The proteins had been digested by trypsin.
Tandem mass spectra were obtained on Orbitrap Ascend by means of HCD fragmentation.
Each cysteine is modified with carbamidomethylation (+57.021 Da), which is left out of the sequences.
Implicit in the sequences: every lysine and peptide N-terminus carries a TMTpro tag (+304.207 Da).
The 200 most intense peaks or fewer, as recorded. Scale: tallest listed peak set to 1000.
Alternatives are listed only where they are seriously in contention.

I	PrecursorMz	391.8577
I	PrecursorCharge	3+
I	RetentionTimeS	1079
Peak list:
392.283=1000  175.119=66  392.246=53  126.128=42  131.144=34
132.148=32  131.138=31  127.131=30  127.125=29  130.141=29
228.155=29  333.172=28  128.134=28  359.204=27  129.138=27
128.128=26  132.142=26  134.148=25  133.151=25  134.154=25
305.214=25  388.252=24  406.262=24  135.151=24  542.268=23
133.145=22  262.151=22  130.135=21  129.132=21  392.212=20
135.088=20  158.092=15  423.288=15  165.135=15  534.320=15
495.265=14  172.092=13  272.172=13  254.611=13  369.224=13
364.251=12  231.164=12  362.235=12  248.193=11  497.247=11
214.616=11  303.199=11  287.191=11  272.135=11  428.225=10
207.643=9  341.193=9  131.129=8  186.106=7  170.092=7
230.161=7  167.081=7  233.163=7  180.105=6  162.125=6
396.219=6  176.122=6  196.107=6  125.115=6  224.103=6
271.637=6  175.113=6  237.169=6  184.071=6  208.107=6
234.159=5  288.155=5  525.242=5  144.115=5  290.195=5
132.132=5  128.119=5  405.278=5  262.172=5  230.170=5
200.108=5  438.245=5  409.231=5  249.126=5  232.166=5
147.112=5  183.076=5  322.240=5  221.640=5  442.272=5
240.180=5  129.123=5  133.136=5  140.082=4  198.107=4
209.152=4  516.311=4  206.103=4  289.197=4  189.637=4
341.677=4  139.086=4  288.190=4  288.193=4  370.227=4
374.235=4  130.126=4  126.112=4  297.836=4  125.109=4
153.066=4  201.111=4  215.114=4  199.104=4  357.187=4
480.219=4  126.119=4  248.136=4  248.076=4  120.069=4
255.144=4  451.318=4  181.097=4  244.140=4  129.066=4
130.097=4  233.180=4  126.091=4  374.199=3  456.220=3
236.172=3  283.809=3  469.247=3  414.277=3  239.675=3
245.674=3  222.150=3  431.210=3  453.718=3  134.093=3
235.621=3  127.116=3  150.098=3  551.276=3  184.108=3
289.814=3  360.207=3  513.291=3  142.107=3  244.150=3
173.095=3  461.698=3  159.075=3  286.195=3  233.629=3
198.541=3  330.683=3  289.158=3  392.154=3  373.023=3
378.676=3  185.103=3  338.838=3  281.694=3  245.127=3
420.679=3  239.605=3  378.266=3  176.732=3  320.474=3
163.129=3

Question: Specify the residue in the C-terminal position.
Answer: R (arginine).

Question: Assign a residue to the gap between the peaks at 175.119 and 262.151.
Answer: The gap is 87.032, which matches serine (S), residue mass 87.032.

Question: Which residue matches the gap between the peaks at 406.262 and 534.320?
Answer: The step is 128.058; glutamine (Q) has residue mass 128.059 and matches it.

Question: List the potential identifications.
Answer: TQNS(+79.97)PSR, probability 99%

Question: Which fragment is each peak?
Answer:
126.12  reporter
126.13  reporter
127.13  reporter
127.13  reporter
128.13  reporter
128.13  reporter
129.13  reporter
129.14  reporter
130.14  reporter
130.14  reporter
131.14  reporter
131.14  reporter
132.14  reporter
132.15  reporter
133.14  reporter
133.15  reporter
133.15  reporter
134.15  reporter
134.15  reporter
135.15  reporter
158.09  y1-NH3+
175.12  y1+
176.12  y1+ isotope
180.11  y3++
214.62  y4-H3PO4++
244.14  y2-H2O+
245.13  y2-NH3+
262.15  y2+
271.64  y5-H3PO4++
305.21  intact tag
341.19  y3-H2O+
359.20  y3+
360.21  y3+ isotope
378.27  a1+
406.26  b1+
428.23  y4-H3PO4+
516.31  b2-H2O+
534.32  b2+
542.27  y5-H3PO4+

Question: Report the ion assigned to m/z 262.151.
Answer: At m/z 262.151 the ion is y2+, which denotes the last 2 residues (SR), charge 1+.

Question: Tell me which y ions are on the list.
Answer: y1, y2 and y3.

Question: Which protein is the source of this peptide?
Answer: E3 ubiquitin-protein ligase SH3RF3 (SH3RF3, Q8TEJ3), residues 630 to 636.